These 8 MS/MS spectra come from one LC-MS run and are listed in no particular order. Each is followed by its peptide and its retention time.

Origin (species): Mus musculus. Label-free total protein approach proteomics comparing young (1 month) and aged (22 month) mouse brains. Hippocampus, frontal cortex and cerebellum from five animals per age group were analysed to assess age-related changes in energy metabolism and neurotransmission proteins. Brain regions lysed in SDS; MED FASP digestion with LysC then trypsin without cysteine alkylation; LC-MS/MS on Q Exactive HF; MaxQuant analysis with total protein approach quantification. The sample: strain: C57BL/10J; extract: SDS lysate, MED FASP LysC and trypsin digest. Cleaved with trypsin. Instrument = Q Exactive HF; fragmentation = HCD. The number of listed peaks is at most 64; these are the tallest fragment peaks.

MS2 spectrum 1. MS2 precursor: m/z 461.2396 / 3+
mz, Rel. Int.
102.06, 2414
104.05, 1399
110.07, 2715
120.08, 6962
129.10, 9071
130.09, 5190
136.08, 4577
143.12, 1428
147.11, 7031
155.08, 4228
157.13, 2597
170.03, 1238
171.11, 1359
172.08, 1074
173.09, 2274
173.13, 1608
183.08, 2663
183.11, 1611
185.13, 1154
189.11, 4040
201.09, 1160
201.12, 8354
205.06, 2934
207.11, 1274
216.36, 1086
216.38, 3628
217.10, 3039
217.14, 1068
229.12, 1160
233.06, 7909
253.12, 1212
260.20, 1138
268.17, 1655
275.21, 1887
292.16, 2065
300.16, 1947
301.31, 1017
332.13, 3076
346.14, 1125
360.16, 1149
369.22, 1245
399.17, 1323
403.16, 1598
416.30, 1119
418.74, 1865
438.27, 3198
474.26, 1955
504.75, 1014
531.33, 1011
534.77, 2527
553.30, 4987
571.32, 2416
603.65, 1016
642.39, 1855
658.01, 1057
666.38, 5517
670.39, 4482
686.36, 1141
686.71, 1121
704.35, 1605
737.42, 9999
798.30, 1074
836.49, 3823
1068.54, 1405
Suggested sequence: EAICEVALDYKK
Probability correct: 0.99
Alternatives: none
Fragment annotation: 737.42 is y6; 129.10 is y1-H2O; 147.11 is y1; 666.38 is y5; 130.09 is y1-NH3; 553.30 is y4; 136.08 is immonium Y; 836.49 is y7; 438.27 is y3; 332.13 is internal CEV; 183.08 is b2-H2O; 534.77 is y9++; 102.06 is a1; 173.09 is a2; 474.26 is y8-H2O++; 300.16 is internal EVA; 275.21 is y2; 418.74 is y7++; 403.16 is internal CEVA; 1068.54 is y9; 399.17 is b4-H2O; 369.22 is y6++; 346.14 is internal ICE
tR = 61.0 min

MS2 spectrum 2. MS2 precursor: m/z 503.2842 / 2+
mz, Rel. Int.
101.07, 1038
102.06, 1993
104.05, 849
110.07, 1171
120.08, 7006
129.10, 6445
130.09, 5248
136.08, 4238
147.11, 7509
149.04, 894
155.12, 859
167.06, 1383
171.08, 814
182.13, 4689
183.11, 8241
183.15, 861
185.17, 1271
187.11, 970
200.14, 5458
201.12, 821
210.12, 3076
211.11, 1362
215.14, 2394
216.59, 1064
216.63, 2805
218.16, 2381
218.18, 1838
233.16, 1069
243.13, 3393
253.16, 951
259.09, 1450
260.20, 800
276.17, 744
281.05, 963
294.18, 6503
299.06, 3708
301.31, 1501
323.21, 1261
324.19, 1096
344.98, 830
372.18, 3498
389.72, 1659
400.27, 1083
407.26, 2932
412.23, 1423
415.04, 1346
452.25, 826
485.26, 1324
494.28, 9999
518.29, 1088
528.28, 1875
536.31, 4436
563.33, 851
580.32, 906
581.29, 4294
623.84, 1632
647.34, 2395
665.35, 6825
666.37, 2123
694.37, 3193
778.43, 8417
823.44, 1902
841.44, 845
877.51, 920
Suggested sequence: QVLEELFK
Probability correct: 0.99
Alternatives: none
Fragment annotation: 494.28 is p-H2O++; 778.43 is y6; 147.11 is y1; 120.08 is immonium F; 665.35 is y5; 294.18 is y2; 129.10 is y1-H2O; 200.14 is a2; 130.09 is y1-NH3; 536.31 is y4; 581.29 is b5-H2O; 372.18 is internal LEE; 243.13 is internal LE; 694.37 is b6-H2O; 210.12 is b2-H2O; 407.26 is y3; 647.34 is y5-H2O; 215.14 is internal LE-CO; 102.06 is immonium E; 389.72 is y6++; 259.09 is internal EE; 211.11 is b2-NH3; 485.26 is internal LEEL; 323.21 is b3-H2O; 324.19 is b3-NH3; 518.29 is y4-H2O; 101.07 is a1; 877.51 is y7; 841.44 is b7-H2O; 452.25 is b4-H2O; 276.17 is y2-H2O
tR = 79.9 min

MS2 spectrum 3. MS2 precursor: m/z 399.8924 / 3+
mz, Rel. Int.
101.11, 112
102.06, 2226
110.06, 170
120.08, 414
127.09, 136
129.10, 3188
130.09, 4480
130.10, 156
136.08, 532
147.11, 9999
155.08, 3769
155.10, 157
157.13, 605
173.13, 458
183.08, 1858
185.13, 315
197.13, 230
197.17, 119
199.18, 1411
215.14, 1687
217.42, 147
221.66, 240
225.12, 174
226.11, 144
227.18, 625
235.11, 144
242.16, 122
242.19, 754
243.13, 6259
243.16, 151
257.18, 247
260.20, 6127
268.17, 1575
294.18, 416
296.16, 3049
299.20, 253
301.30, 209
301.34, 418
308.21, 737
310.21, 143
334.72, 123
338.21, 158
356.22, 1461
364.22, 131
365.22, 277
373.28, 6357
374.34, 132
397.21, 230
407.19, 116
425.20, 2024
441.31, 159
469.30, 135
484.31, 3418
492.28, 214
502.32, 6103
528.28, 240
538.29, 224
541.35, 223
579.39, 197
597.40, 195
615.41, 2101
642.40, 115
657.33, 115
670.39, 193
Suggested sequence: SLRIAEYAFK
Probability correct: 0.99
Alternatives: none
Fragment annotation: 147.11 is y1; 130.09 is y1-NH3; 129.10 is y1-H2O; 102.06 is immonium E; 136.08 is immonium Y; 173.13 is a2; 294.18 is y2; 120.08 is immonium F; 365.22 is y3; 528.28 is y4; 541.35 is b5; 670.39 is b6; 657.33 is y5; 642.40 is a6; 101.11 is immonium K
tR = 62.2 min

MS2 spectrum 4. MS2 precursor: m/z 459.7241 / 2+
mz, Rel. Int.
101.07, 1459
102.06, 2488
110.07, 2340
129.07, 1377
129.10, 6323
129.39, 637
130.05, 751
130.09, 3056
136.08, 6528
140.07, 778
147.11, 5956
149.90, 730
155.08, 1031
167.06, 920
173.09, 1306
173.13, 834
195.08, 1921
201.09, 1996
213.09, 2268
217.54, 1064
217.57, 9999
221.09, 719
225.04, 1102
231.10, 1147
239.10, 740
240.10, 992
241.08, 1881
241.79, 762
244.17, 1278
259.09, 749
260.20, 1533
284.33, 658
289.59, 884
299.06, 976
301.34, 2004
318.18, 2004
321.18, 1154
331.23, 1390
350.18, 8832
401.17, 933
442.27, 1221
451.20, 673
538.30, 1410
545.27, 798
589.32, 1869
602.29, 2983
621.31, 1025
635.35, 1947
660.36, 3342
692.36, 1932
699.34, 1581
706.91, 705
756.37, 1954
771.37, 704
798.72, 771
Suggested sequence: EEAEEALK
Probability correct: 0.99
Alternatives: none
Fragment annotation: 129.10 is y1-H2O; 147.11 is y1; 660.36 is y6; 130.09 is y1-NH3; 102.06 is a1; 241.08 is b2-H2O; 589.32 is y5; 260.20 is y2; 331.23 is y3; 231.10 is a2; 401.17 is internal AEEA; 259.09 is b2
tR = 22.1 min

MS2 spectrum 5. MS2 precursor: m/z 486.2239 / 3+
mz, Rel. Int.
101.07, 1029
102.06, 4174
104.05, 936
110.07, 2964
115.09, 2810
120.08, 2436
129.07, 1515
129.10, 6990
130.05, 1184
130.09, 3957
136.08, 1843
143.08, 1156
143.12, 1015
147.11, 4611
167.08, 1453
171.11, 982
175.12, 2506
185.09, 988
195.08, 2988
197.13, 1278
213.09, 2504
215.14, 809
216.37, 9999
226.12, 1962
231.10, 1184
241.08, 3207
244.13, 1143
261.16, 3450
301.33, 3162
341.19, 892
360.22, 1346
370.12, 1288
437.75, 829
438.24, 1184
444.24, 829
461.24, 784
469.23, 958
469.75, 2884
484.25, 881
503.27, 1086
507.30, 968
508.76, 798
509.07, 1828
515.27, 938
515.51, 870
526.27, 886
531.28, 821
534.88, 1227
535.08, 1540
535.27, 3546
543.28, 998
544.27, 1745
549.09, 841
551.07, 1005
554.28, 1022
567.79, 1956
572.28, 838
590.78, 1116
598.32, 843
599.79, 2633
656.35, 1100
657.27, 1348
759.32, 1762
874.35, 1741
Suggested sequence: EEEMRQM[Oxidation]FVNK
Probability correct: 0.95
Alternatives: none
Fragment annotation: 129.10 is y1-H2O; 147.11 is y1; 102.06 is a1; 130.09 is y1-NH3; 535.27 is y8++; 261.16 is y2; 241.08 is b2-H2O; 469.75 is y7++; 599.79 is y9++; 120.08 is immonium F; 567.79 is y9-CH4SO++; 657.27 is b5-H2O; 360.22 is y3; 370.12 is b3-H2O; 231.10 is a2; 244.13 is y2-NH3; 590.78 is y9-H2O++; 503.27 is y8-CH4SO++; 101.07 is immonium Q; 507.30 is y4; 104.05 is immonium M; 437.75 is y7-CH4SO++; 461.24 is y7-NH3++
tR = 30.4 min

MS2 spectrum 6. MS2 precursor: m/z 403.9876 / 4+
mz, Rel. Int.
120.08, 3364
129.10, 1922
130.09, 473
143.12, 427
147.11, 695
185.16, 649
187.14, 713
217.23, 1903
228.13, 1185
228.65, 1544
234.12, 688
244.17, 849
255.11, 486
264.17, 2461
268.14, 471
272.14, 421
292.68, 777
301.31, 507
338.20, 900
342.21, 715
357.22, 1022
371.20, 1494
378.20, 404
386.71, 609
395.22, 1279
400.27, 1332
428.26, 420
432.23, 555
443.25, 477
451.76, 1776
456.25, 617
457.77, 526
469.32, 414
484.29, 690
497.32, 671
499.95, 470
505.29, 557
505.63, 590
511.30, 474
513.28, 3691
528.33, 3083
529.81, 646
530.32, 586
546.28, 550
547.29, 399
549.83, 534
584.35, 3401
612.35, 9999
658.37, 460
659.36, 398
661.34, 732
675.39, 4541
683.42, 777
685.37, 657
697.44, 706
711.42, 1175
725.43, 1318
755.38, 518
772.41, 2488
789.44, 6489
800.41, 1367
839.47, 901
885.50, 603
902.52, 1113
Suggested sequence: VDRLAGVINFQRPK
Probability correct: 0.99
Alternatives: none
Fragment annotation: 612.35 is b6; 789.44 is y6; 675.39 is y5; 584.35 is a6; 120.08 is immonium F; 528.33 is y4; 772.41 is y6-NH3; 129.10 is y1-H2O; 451.76 is y7++; 371.20 is b3; 395.22 is y6++; 228.13 is internal IN; 711.42 is b7; 902.52 is y7; 338.20 is y5++; 244.17 is y2; 683.42 is a7; 147.11 is y1; 484.29 is b4; 529.81 is y9++; 386.71 is y6-NH3++; 885.50 is y7-NH3; 505.63 is y13+++ M+1; 505.29 is y13+++; 432.23 is internal FQR; 546.28 is internal NFQR; 443.25 is y7-NH3++; 511.30 is y4-NH3; 130.09 is y1-NH3; 658.37 is y5-NH3; 272.14 is internal DR
tR = 58.6 min

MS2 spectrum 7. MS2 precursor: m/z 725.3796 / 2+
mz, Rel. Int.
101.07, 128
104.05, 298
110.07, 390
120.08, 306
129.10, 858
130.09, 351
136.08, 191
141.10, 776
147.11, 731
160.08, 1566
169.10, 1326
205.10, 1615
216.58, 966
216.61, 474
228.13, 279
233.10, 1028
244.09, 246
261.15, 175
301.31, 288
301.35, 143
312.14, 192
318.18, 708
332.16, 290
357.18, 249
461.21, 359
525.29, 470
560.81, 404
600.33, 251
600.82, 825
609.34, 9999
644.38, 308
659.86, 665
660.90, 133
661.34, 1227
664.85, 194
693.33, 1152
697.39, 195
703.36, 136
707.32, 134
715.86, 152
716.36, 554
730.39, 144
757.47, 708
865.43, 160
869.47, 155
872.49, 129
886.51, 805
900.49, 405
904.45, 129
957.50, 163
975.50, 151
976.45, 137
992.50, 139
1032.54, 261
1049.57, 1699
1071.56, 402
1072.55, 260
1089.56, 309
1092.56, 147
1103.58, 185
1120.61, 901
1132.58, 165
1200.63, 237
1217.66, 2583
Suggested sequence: MTPAYEIRAVGNK
Probability correct: 0.99
Alternatives: none
Fragment annotation: 609.34 is y11++; 1217.66 is y11; 1049.57 is y9; 205.10 is a2; 169.10 is internal PA; 233.10 is b2; 1120.61 is y10; 129.10 is y1-H2O; 600.82 is y11-NH3++; 886.51 is y8; 141.10 is internal PA-CO; 147.11 is y1; 318.18 is y3; 757.47 is y7; 659.86 is y12++; 525.29 is y9++; 560.81 is y10++; 461.21 is internal PAYE; 130.09 is y1-NH3; 644.38 is y6; 104.05 is immonium M; 332.16 is internal PAY; 228.13 is internal AVG; 1032.54 is y9-NH3; 600.33 is y11-H2O++; 1200.63 is y11-NH3; 312.14 is b3-H2O; 136.08 is immonium Y; 1103.58 is y10-NH3; 261.15 is y2; 1132.58 is b10; 730.39 is internal PAYEIR
tR = 46.5 min

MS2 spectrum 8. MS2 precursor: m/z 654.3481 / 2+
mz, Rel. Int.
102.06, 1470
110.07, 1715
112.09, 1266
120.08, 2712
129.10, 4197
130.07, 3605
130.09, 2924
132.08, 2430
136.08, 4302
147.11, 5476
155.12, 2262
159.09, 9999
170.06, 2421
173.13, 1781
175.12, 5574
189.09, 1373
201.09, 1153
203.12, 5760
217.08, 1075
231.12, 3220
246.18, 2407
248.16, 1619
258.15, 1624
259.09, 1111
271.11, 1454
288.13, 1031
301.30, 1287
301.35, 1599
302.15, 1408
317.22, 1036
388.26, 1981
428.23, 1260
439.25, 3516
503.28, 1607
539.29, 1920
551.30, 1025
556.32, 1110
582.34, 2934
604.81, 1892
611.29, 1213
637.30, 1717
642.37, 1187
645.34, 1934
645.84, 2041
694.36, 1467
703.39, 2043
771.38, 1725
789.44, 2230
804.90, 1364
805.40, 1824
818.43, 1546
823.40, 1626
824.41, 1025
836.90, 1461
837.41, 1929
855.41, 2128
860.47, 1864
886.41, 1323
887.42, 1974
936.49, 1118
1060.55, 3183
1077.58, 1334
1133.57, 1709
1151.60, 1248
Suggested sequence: VMAEAFQSLRR
Probability correct: 0.99
Alternatives: none
Fragment annotation: 203.12 is a2; 175.12 is y1; 439.25 is y7++; 231.12 is b2; 1060.55 is y9-NH3; 120.08 is immonium F; 789.44 is y6-NH3; 645.84 is p-NH3++; 645.34 is p-H2O++; 539.29 is y9++; 604.81 is y10++; 860.47 is y7-NH3; 1133.57 is b10; 102.06 is immonium E; 302.15 is b3; 1077.58 is y9; 112.09 is immonium R-NH3; 642.37 is y5-NH3
tR = 52.0 min